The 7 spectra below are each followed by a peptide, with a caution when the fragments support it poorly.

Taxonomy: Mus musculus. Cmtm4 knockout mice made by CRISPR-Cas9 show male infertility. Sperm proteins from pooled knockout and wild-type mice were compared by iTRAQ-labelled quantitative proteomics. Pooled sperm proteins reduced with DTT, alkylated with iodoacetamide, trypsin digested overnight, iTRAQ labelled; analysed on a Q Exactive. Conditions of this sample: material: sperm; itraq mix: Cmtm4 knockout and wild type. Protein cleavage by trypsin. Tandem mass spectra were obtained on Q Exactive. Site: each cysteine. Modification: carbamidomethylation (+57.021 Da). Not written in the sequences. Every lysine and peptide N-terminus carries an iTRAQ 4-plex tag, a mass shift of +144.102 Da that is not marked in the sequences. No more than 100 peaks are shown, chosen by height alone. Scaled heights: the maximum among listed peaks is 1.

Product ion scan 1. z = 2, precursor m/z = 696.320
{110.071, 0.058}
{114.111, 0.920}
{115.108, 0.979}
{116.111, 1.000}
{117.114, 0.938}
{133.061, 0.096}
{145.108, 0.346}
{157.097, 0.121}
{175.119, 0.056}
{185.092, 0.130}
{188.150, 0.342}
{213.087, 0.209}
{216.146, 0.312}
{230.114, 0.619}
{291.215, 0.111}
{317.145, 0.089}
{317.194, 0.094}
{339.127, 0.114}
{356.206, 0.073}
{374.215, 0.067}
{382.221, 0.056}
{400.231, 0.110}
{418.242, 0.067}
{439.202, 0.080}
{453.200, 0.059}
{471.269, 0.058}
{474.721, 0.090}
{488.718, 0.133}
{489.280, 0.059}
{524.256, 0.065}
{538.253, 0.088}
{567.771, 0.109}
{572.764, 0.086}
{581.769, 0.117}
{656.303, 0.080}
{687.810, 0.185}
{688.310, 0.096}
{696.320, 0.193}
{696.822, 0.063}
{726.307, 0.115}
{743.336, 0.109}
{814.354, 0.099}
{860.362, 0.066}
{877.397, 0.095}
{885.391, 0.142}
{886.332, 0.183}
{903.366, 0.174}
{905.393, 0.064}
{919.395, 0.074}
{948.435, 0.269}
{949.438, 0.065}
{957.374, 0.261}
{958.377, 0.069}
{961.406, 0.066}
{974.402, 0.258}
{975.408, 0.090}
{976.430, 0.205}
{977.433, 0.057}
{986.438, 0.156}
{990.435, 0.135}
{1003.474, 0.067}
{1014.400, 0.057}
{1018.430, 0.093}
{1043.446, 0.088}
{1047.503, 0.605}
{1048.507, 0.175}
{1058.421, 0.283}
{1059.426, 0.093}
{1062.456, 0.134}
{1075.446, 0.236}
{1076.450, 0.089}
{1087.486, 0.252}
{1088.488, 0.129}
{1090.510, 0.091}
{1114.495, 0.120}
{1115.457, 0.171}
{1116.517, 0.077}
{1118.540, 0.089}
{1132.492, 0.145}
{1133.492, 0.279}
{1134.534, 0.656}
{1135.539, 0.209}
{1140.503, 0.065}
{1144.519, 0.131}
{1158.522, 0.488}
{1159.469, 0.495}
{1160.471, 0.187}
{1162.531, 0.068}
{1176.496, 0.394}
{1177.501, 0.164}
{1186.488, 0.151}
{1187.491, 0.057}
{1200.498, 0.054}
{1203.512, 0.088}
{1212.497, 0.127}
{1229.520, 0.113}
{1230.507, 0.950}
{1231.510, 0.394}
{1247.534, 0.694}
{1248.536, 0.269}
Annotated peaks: nothing assigned
Plausible peptides: no peptide assigned

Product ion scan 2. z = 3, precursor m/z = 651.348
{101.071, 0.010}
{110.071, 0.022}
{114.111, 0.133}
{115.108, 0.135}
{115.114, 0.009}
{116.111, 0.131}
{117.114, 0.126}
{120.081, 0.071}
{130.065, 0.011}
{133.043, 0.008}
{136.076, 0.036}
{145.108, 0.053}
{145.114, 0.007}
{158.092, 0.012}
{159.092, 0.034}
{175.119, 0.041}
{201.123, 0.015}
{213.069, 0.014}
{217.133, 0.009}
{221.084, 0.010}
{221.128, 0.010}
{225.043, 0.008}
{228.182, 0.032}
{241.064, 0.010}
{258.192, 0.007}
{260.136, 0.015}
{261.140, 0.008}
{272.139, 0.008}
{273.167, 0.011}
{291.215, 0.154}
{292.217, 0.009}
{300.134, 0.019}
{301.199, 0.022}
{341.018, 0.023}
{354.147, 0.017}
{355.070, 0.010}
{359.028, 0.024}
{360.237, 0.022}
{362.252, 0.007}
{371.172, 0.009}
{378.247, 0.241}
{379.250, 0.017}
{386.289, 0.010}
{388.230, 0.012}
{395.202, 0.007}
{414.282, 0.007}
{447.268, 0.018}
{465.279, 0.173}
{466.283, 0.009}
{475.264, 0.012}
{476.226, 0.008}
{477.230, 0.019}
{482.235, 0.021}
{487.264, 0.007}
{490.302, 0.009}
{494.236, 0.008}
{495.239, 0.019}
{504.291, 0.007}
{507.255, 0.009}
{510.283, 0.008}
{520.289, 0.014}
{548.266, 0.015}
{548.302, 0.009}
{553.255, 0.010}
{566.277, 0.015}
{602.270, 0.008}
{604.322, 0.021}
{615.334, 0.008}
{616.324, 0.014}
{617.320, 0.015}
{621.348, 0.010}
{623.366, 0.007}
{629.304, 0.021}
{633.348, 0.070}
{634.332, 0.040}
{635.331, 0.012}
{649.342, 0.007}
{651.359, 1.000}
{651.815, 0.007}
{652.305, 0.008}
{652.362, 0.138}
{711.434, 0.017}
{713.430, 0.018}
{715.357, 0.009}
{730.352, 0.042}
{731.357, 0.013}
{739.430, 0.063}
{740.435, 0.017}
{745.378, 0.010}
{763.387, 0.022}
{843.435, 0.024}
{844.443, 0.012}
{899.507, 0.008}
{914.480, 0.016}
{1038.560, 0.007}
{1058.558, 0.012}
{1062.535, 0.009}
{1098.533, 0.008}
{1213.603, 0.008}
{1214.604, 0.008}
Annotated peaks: nothing assigned
Plausible peptides: unknown

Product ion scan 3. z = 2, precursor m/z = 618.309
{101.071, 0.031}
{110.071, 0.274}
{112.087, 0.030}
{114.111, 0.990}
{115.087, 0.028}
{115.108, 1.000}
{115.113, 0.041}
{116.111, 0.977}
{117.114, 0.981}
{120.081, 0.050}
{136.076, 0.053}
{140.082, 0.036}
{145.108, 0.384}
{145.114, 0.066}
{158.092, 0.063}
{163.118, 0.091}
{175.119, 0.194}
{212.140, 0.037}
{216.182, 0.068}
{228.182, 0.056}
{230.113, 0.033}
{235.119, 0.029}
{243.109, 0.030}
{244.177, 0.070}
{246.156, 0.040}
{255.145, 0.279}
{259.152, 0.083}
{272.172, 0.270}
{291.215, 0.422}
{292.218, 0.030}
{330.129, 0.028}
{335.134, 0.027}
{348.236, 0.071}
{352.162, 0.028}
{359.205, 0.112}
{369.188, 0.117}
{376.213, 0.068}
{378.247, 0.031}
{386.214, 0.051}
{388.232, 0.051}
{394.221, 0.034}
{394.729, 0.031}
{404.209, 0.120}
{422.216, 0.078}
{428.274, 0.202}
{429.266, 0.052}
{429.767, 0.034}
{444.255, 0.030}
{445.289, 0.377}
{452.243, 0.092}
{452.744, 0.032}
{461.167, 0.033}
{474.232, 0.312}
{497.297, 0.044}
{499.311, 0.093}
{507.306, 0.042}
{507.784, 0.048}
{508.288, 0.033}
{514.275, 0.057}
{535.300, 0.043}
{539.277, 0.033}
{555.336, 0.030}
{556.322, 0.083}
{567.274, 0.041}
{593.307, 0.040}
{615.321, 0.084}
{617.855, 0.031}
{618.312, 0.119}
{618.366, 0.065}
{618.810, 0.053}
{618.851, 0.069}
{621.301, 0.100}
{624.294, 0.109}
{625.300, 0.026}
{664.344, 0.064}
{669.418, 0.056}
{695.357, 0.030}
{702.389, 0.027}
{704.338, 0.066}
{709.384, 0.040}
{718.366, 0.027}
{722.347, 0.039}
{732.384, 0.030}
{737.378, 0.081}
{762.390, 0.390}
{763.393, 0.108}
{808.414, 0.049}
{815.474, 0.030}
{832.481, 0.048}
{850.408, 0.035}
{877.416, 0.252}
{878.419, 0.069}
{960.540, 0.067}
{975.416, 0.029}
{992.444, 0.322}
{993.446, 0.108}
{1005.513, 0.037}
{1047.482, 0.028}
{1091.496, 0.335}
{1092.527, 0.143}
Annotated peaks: nothing assigned
Plausible peptides: none found

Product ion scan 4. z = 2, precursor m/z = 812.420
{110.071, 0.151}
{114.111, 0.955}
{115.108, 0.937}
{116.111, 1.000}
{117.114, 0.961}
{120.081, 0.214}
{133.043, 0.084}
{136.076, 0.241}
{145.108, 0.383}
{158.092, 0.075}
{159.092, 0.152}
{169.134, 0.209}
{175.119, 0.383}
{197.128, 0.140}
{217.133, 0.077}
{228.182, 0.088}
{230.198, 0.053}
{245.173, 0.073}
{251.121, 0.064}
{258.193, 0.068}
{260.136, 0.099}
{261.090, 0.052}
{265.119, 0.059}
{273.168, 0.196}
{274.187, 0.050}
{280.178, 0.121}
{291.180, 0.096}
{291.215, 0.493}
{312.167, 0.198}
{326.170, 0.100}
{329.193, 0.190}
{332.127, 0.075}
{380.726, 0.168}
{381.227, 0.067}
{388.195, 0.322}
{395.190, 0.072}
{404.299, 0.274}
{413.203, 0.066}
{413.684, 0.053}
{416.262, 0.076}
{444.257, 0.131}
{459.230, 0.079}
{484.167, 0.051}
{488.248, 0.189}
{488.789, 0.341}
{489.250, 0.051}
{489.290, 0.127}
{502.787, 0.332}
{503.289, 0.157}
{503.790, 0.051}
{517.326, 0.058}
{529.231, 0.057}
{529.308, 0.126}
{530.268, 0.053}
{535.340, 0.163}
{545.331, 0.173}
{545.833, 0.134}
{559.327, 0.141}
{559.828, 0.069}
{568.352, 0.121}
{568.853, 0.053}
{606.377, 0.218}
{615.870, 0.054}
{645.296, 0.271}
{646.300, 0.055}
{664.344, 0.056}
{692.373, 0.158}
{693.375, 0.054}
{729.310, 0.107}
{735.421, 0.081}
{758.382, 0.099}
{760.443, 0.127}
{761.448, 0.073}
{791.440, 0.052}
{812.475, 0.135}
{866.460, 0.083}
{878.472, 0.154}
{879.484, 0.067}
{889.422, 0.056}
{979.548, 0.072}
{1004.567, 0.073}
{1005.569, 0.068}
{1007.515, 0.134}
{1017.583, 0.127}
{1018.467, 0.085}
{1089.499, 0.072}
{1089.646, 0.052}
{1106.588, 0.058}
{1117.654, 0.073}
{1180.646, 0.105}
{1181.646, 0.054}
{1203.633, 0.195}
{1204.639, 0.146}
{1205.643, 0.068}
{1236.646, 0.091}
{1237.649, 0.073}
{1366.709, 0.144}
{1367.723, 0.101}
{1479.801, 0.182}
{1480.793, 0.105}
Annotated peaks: nothing assigned
Plausible peptides: unknown

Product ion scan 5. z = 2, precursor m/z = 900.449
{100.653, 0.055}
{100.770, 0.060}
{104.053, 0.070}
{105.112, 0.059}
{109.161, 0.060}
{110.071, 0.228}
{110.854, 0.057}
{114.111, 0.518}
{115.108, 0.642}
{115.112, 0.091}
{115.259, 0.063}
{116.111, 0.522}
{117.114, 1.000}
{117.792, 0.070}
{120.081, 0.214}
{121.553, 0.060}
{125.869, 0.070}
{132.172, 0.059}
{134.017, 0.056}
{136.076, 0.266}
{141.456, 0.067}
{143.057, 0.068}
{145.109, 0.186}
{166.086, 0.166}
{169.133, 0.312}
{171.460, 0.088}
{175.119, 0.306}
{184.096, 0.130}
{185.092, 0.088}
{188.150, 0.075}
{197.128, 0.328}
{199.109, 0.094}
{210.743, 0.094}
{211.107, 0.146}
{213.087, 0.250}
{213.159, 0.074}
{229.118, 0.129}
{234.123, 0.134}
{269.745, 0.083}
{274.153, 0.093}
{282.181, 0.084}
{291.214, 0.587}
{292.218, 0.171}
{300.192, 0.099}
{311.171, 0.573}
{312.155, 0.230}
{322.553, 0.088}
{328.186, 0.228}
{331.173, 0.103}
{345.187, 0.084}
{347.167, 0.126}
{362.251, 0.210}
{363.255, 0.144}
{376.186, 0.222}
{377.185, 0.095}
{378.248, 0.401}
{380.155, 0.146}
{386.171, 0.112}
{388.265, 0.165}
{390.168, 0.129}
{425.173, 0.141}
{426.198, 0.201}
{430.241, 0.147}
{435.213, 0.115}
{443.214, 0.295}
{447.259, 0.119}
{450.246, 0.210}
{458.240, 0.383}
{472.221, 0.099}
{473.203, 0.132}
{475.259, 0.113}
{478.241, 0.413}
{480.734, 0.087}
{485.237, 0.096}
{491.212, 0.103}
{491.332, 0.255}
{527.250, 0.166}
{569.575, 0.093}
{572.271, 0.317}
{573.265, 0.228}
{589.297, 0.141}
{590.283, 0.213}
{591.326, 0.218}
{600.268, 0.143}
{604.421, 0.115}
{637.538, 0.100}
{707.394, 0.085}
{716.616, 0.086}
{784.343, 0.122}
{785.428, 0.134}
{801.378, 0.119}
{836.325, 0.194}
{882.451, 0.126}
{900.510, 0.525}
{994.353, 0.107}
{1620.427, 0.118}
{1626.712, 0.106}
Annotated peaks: nothing assigned
Plausible peptides: no peptide assigned

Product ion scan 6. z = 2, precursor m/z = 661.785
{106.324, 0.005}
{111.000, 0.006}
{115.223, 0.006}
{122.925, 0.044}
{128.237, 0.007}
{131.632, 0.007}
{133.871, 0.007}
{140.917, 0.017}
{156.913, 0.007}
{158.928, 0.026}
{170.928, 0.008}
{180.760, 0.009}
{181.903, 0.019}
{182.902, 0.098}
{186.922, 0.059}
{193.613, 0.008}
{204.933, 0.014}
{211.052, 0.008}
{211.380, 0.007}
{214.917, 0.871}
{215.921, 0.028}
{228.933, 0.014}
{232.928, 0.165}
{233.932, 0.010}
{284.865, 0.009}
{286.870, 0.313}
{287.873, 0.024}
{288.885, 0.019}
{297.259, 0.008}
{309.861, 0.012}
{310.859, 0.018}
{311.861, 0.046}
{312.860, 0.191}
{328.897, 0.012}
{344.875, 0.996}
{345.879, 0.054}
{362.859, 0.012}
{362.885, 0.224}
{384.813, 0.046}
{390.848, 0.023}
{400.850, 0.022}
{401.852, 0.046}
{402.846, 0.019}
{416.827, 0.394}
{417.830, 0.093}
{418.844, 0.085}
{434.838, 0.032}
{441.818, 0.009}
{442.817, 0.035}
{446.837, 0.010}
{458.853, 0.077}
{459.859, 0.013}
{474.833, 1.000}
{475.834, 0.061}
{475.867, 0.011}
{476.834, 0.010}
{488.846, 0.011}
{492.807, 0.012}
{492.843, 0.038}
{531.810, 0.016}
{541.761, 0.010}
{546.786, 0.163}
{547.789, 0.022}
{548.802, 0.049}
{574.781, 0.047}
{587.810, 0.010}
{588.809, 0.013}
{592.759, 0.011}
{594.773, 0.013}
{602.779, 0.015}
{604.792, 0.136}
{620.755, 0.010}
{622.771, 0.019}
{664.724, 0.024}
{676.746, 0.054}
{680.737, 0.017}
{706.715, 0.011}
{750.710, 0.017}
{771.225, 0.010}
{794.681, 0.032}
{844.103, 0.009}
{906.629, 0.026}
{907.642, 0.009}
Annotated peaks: nothing assigned
Plausible peptides: no confident match

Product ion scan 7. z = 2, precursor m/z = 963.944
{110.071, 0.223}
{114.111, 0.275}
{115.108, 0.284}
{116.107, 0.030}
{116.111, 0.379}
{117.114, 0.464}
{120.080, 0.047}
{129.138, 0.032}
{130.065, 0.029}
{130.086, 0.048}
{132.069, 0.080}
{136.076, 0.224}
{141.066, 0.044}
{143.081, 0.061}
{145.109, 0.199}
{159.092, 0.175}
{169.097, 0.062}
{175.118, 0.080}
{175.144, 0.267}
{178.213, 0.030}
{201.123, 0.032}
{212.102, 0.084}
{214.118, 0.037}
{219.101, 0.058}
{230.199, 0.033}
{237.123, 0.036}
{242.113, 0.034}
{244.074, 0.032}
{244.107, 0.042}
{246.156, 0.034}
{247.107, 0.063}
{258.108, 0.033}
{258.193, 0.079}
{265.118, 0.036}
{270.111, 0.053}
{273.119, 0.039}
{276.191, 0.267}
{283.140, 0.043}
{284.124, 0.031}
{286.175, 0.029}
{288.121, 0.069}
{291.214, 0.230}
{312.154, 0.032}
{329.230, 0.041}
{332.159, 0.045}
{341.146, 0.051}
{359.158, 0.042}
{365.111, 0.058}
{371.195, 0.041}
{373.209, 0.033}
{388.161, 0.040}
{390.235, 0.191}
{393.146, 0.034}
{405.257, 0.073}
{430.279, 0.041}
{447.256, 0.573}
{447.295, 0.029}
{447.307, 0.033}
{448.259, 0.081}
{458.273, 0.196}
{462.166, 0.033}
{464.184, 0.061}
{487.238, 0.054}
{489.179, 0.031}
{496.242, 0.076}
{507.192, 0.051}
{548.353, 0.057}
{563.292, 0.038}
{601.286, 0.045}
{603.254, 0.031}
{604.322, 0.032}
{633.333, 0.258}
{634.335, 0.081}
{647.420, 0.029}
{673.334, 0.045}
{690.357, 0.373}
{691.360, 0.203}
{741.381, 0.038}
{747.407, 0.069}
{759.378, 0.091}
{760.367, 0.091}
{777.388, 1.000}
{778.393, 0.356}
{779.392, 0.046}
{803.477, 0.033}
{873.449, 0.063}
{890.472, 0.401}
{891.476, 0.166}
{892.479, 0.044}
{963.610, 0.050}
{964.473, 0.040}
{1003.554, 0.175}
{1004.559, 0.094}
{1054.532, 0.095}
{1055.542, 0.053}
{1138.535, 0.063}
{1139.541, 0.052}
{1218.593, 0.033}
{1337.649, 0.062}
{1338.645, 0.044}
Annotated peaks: nothing assigned
Plausible peptides: no peptide assigned